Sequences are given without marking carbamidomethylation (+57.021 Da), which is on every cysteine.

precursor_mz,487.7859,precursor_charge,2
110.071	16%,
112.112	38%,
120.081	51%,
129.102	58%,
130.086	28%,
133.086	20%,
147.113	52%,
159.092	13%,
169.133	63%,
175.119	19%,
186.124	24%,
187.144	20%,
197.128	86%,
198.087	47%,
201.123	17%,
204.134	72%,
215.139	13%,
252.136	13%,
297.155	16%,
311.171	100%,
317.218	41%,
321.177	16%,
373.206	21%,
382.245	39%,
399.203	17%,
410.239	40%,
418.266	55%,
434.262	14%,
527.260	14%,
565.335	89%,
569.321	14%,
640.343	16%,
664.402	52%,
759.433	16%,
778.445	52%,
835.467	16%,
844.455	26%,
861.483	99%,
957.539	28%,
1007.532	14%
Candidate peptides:
- (+26)-LGNVFTLGK (fair, 80%)
Fragment annotation: a1+ (112.112); F immonium (120.081); y1-H2O+ (129.102); y1-NH3+ (130.086); y1+ (147.113); a2+ (169.133); y2-H2O+ (186.124); internal-TL-CO (187.144); b2+ (197.128); y4-NH3++ (201.123); y2+ (204.134); internal-TL (215.139); b3+ (311.171); y3+ (317.218); a4+ (382.245); b4+ (410.239); y4+ (418.266); y5+ (565.335); b6-H2O+ (640.343); y6+ (664.402); y7+ (778.445); y8+ (835.467)

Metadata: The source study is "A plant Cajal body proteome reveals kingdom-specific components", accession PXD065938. The origin of the sample is Nicotiana benthamiana. Sample details: material: leaf nuclear fractions and isolated Cajal bodies; extract: fluorescence-activated sorted nuclei and particles, crosslink reversed; method: label-free, Orbitrap Exploris 480, top20 HCD; pooled peak list. The proteins were cleaved with trypsin. Fragment peaks have been charge-reduced to 1+ wherever their charge could be determined.